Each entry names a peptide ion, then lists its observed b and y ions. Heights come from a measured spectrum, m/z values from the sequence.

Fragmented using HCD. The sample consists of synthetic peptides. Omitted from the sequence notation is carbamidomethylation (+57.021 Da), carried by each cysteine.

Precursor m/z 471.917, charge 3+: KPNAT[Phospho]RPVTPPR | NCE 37
175.119/57 <y1>
226.155/11 <b2>
272.172/7 <y2>
369.224/30 <y3>
411.751/13 <y7++>
470.272/25 <y4>
569.341/8 <y5>
643.324/13 <y11++>
666.393/100 <y6>

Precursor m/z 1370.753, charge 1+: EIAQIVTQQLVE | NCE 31
243.134/18 <b2>
314.171/12 <b3>
442.230/100 <b4>
488.271/10 <y4>
555.314/99 <b5>
616.330/5 <y5>
654.382/54 <b6>
755.430/24 <b7>
883.488/23 <b8>
1011.547/38 <b9>
1124.631/25 <b10>

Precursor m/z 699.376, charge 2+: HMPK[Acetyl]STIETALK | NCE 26
147.113/3 <y1>
260.197/3 <y2>
269.107/68 <b2>
331.234/1 <y3>
432.282/3 <y4>
534.263/2 <b9++>
536.265/1 <b4>
561.324/1 <y5>
565.327/28 <y10++>
630.847/18 <y11++>
775.456/1 <y7>
837.429/1 <b7>
862.488/2 <y8>
966.471/2 <b8>
1032.594/1 <y9>
1067.519/1 <b9>
1129.646/100 <y10>
1138.556/4 <b10>
1251.640/4 <b11>
1260.687/4 <y11>

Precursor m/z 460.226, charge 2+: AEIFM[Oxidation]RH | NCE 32
156.077/48 <y1>
201.087/100 <b2>
303.644/17 <y4++>
312.178/13 <y2>
314.171/9 <b3>
360.187/29 <y5++>
424.708/6 <y6++>
459.213/30 <y3>
606.282/88 <y4>
719.366/38 <y5>
848.408/3 <y6>

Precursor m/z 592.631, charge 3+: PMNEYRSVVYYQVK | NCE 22
229.101/16 <b2>
472.186/5 <b4>
489.229/16 <b8++>
538.763/11 <b9++>
652.854/26 <y10++>
700.366/11 <y5>
717.375/11 <y11++>
765.856/11 <b12++>
774.396/100 <y12++>
799.435/11 <y6>
839.917/53 <y13++>

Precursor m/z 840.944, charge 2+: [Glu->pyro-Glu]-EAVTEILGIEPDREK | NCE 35
147.113/3 <y1>
183.076/2 <b2>
276.155/1 <y2>
282.145/17 <b3>
383.193/55 <b4>
432.257/30 <y3>
472.246/3 <y8++>
512.235/64 <b5>
528.788/6 <y9++>
547.283/2 <y4>
585.330/3 <y10++>
625.319/25 <b6>
644.336/61 <y5>
649.851/2 <y11++>
700.375/3 <y12++>
738.403/5 <b7>
773.379/36 <y6>
795.425/4 <b8>
886.463/14 <y7>
943.484/100 <y8>
1056.568/67 <y9>
1169.652/22 <y10>
1298.695/8 <y11>
1399.743/4 <y12>

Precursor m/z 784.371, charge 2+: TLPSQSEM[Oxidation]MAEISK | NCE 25
147.113/1 <y1>
215.139/4 <b2>
234.145/4 <y2>
347.229/2 <y3>
476.271/1 <y4>
677.305/100 <y12++>
733.847/2 <y13++>
825.384/1 <y7>
954.427/2 <y8>
1041.459/5 <y9>
1169.518/2 <y10>
1256.550/2 <y11>
1353.603/9 <y12>

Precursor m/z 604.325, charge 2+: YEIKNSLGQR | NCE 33
175.119/11 <y1>
293.113/96 <b2>
303.178/2 <y2>
360.199/16 <y3>
401.730/32 <y7++>
406.197/7 <b3>
458.272/48 <y8++>
473.283/11 <y4>
522.793/12 <y9++>
534.292/1 <b4>
560.315/31 <y5>
648.335/5 <b5>
674.358/100 <y6>
735.367/2 <b6>
802.453/63 <y7>
915.537/34 <y8>
1044.580/4 <y9>

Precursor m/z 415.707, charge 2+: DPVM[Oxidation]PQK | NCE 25
147.113/35 <y1>
213.087/28 <b2>
312.155/27 <b3>
358.194/100 <y6++>
372.224/69 <y3>
459.191/40 <b4>
519.260/64 <y4>
618.328/66 <y5>

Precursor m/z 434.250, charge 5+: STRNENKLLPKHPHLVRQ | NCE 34
147.076/15 <y1>
189.087/6 <b2>
296.172/6 <y7+++>
303.178/18 <y2>
326.698/39 <y5++>
371.221/12 <y9+++>
375.224/43 <y6++>
385.216/4 <b10+++>
402.246/55 <y3>
415.709/4 <b7++>
443.754/24 <y7++>
459.231/16 <b4>
472.251/34 <b8++>
507.801/9 <y8++>
515.330/74 <y4>
528.793/9 <b9++>
556.328/43 <y9++>
588.274/24 <b5>
612.870/10 <y10++>
652.389/37 <y5>
669.412/5 <y11++>
702.317/19 <b6>
749.442/100 <y6>
830.411/13 <b7>
886.501/15 <y7>
943.496/4 <b8>
1014.596/3 <y8>
1056.580/4 <b9>
1111.648/4 <y9>

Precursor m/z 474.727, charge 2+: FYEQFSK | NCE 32
147.113/14 <y1>
234.145/33 <y2>
311.139/14 <b2>
381.213/51 <y3>
401.193/3 <y6++>
440.182/3 <b3>
509.272/24 <y4>
568.240/5 <b4>
638.314/100 <y5>
801.378/74 <y6>

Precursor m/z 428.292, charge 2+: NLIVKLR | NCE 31
175.119/10 <y1>
228.134/38 <b2>
258.187/2 <y4++>
288.203/6 <y2>
314.729/14 <y5++>
341.218/15 <b3>
371.271/10 <y6++>
416.298/25 <y3>
515.366/85 <y4>
628.450/100 <y5>
741.535/4 <y6>

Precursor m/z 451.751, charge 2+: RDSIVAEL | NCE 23
132.102/49 <y1>
261.145/10 <y2>
286.164/7 <b5++>
321.682/15 <b6++>
332.182/7 <y3>
386.203/6 <b7++>
431.250/1 <y4>
472.251/18 <b4>
544.334/1 <y5>
571.320/75 <b5>
642.357/96 <b6>
771.400/100 <b7>

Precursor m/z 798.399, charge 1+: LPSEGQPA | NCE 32
187.108/36 <y2>
211.144/14 <b2>
298.176/10 <b3>
427.219/22 <b4>
484.240/13 <b5>
612.299/100 <b6>
685.315/15 <y7>